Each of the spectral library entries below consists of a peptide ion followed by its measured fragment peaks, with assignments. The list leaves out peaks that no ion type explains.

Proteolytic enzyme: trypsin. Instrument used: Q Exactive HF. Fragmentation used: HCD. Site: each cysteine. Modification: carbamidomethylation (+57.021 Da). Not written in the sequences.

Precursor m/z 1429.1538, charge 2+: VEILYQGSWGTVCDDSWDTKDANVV
229.117[60%] = b2,342.201[100%] = b3,356.217[14%] = internal-EIL,400.183[12%] = internal-DANV,455.284[50%] = b4,519.281[21%] = internal-EILY,
618.349[35%] = b5,645.353[34%] = y6,746.402[69%] = b6,803.439[17%] = b7,861.417[41%] = y8,873.440[15%] = b8-NH3,
890.452[15%] = b8,1047.494[23%] = y9,1058.520[25%] = b9-H2O,1115.527[19%] = b10-H2O,1134.531[36%] = y10,1216.593[23%] = b11-H2O,
1249.559[26%] = y11,1364.596[17%] = y12,1507.588[18%] = y13-NH3,1524.626[79%] = y13,1623.688[25%] = y14,1707.682[15%] = y15-NH3,
1724.721[33%] = y15,1764.747[20%] = y16-NH3,1781.771[99%] = y16,1967.813[50%] = y17,2094.836[32%] = b18-NH3,2111.883[67%] = b18,
2222.879[34%] = y20-NH3
Match probability: 99%